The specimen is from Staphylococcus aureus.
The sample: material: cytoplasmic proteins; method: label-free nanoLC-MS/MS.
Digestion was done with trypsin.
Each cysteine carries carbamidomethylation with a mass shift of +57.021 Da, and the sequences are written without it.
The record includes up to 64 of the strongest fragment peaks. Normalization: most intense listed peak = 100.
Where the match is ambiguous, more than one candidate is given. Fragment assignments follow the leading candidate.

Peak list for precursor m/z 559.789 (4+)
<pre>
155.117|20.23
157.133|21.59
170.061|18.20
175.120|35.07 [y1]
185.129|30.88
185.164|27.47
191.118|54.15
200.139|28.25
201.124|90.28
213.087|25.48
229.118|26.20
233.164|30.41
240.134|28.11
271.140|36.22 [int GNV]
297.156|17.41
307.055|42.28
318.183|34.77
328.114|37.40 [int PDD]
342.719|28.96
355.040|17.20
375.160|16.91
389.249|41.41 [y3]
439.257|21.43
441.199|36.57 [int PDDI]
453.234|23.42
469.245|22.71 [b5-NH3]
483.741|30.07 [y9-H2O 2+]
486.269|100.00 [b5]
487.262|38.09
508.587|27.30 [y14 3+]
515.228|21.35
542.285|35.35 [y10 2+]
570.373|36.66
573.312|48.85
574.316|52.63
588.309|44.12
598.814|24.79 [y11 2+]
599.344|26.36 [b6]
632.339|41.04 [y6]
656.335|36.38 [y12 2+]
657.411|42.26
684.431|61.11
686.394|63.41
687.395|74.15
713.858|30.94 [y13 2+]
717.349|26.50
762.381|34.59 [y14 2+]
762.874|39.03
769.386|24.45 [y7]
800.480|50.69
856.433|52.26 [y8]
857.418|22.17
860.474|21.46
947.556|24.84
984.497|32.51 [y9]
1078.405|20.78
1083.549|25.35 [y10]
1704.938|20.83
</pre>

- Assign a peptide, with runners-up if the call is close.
  SKGNVINPDDIVQSHGADTLR, probability 99%

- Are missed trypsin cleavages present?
  1 in total, after K2.

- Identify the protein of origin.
  Leucine--tRNA ligase (leuS, P67512), residues 580 to 600.

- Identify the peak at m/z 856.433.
  m/z 856.433 is labelled y8, which refers to the last 8 residues (SHGADTLR), charge 1+.

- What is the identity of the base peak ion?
  That peak, m/z 486.269, is b5: the first 5 residues (SKGNV), charge 1+.